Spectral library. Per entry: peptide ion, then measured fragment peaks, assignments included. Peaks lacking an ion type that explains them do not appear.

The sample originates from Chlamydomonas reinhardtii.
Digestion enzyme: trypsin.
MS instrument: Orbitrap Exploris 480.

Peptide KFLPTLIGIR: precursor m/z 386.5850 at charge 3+
143.118 (13.5)[int IG-CO] 158.093 (13.0)[y1-NH3] 171.113 (7.8)[int IG] 175.119 (47.2)[y1] 181.098 (5.8)[int PT-H2O]
199.108 (5.2)[int PT] 229.658 (4.8)[y4 2+] 271.179 (7.9)[y2-NH3] 288.204 (3.2)[y2] 294.182 (6.3)[b5 2+]
312.192 (7.5)[int LPT] 327.722 (3.6)[y6-H2O 2+] 328.199 (6.8)[y3-NH3] 345.225 (100.0)[y3] 361.260 (2.2)[a3]
371.244 (11.6)[b3-H2O] 372.227 (2.4)[b3-NH3] 389.255 (23.0)[b3] 441.282 (5.2)[y4-NH3] 458.309 (76.7)[y4]
468.297 (2.7)[b4-H2O] 486.310 (3.3)[b4] 559.363 (3.9)[a5] 569.345 (26.7)[b5-H2O] 571.393 (19.1)[y5]
587.356 (19.9)[b5] 672.443 (8.9)[y6] 682.429 (7.9)[b6-H2O] 700.440 (18.9)[b6]
Confidence: 99%

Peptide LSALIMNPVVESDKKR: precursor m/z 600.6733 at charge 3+
173.129 (40.8)[a2] 175.119 (100.0)[y1] 183.113 (48.7)[b2-H2O] 201.124 (61.0)[b2] 254.150 (57.3)[b3-H2O]
272.162 (51.4)[b3] 298.214 (17.5)[int ALI] 357.251 (21.1)[a4] 385.246 (23.6)[b4] 529.305 (79.3)[y9 2+]
586.330 (34.1)[y10 2+] 651.846 (48.9)[y11 2+] 652.347 (57.2)[y11 2+ isotope] 708.386 (39.9)[y12 2+] 762.413 (22.7)[y6]
861.483 (36.7)[y7] 1057.601 (80.4)[y9] 1171.649 (25.2)[y10] 1302.688 (22.5)[y11]
Confidence: 99%

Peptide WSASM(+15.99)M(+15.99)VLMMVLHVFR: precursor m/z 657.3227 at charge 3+
159.092 (100.0)[Imm-W] 175.120 (70.2)[y1] 256.109 (18.2)[b2-H2O] 274.120 (14.9)[b2] 421.257 (22.5)[y3]
558.316 (51.3)[y4] 671.400 (68.9)[y5] 770.471 (44.9)[y6] 901.507 (48.4)[y7] 1032.554 (65.3)[y8]
1145.632 (52.0)[y9]
Confidence: 99%

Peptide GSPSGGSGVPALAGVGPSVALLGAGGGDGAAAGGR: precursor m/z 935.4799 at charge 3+
224.103 (7.7)[b3-H2O] 258.145 (7.8)[int SVA] 282.182 (5.0)[int PAL] 289.162 (10.2)[y3] 360.200 (7.4)[y4]
386.169 (4.0)[b5] 410.240 (6.3)[int PALAG] 425.178 (4.4)[b6-H2O] 431.236 (9.3)[y5] 509.309 (7.6)[int PALAGV]
559.296 (36.2)[y7] 658.317 (5.6)[a9] 668.301 (40.3)[b9-H2O] 674.322 (6.2)[y8] 686.311 (34.5)[b9]
731.344 (14.7)[y9] 788.366 (27.8)[y10] 845.388 (63.9)[y11] 854.402 (4.3)[b11] 916.424 (28.0)[y12]
967.487 (8.4)[b12] 973.447 (100.0)[y13] 1038.525 (8.9)[b13] 1086.533 (26.8)[y14] 1095.547 (6.7)[b14]
1194.615 (14.9)[b15] 1199.613 (10.5)[y15] 1251.636 (9.6)[b16] 1270.655 (11.2)[y16] 1605.826 (4.2)[b20]
1610.835 (4.7)[y20]
Confidence: 99%

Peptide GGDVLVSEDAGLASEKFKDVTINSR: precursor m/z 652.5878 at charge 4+
185.165 (25.2)[int VL-CO] 187.108 (30.0)[int VS] 213.160 (18.1)[int VL] 215.103 (8.5)[int DV] 230.078 (59.2)[b3]
258.145 (7.2)[int EK] 262.152 (6.3)[y2] 301.151 (37.8)[a4] 328.187 (6.8)[int DVL] 329.146 (26.4)[b4]
359.168 (4.8)[y3-NH3] 376.194 (28.3)[y3] 414.235 (14.9)[a5] 424.220 (4.8)[b5-H2O] 442.230 (16.1)[b5]
489.279 (28.0)[y4] 541.299 (5.1)[b6] 573.306 (6.2)[y5-NH3] 590.326 (100.0)[y5] 660.675 (4.2)[y18 3+]
689.397 (30.7)[y6] 689.685 (26.6)[y19 3+] 722.705 (12.4)[y20 3+] 723.041 (20.8)[y20 3+ isotope] 739.362 (4.6)[b8-H2O]
760.401 (18.8)[y21 3+] 804.422 (91.4)[y7] 1034.023 (13.2)[y19 2+] 1079.584 (5.7)[y9]
Confidence: 99%

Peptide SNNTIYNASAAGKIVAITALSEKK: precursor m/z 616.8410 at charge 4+
185.056 (27.1)[b2-NH3] 202.083 (90.6)[b2] 275.208 (33.9)[y2] 349.152 (17.2)[int YNA] 399.163 (26.2)[b4-H2O]
417.173 (18.5)[b4] 491.284 (61.8)[y4] 512.250 (17.1)[b5-H2O] 604.368 (49.9)[y5] 675.407 (51.6)[y6]
714.947 (16.5)[y14 2+] 750.465 (16.4)[y15 2+] 776.455 (100.0)[y7] 793.980 (37.2)[y16 2+] 829.499 (16.9)[y17 2+]
830.003 (25.3)[y17 2+ isotope] 886.524 (26.5)[y18 2+] 887.019 (34.5)[y18 2+ isotope] 889.536 (23.8)[y8] 960.574 (51.9)[y9]
968.049 (39.6)[y19 2+] 1059.643 (45.1)[y10] 1172.727 (35.9)[y11]
Confidence: 99%